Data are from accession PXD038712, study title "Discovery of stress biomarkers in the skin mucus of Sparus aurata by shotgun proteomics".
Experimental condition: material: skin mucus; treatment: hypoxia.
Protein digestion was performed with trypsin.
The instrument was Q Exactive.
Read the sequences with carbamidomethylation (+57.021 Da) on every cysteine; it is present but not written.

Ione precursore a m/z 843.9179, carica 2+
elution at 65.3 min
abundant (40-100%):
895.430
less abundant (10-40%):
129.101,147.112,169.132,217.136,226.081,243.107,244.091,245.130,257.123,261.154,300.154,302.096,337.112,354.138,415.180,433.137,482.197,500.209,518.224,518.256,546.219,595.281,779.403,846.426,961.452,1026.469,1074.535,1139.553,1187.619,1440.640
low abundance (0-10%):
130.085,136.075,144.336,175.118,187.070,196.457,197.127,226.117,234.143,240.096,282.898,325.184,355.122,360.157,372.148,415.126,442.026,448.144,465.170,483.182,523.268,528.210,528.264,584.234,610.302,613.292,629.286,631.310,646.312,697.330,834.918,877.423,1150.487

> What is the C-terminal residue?
Lysine, K.

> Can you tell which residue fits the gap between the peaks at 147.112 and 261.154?
It works out to 114.042, which fits asparagine (N) (residue mass 114.043).

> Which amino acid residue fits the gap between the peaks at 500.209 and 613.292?
Taking the difference yields 113.083, in agreement with leucine or isoleucine (L/I), residue mass 113.084.

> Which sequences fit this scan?
ENQQLIDSLQQENK [99%]

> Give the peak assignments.
y(1)-H2O = 129.101 | y(1)-NH3 = 130.085 | y(1) = 147.112 | b(2)-H2O = 226.081 | b(2) = 244.091 | y(2) = 261.154 | b(3)-H2O = 354.138 | b(3)-NH3 = 355.122 | b(3) = 372.148 | b(4)-H2O = 482.197 | b(4)-NH3 = 483.182 | b(4) = 500.209 | y(4) = 518.256 | b(5)-H2O = 595.281 | b(5) = 613.292 | y(5)-NH3 = 629.286 | y(5) = 646.312 | y(7) = 846.426 | y(8) = 961.452 | y(9) = 1074.535 | y(10) = 1187.619

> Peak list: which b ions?
b2, b3, b4 and b5.

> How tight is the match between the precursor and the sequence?
Using the theoretical m/z of 843.9183, one obtains an error of -0.5 ppm.

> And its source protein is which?
Rho GTPase activating protein 25 (arhgap25, A0A671XSM3), residues 569 to 582.

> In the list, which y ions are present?
y1, y2, y4, y5, y7, y8, y9 and y10.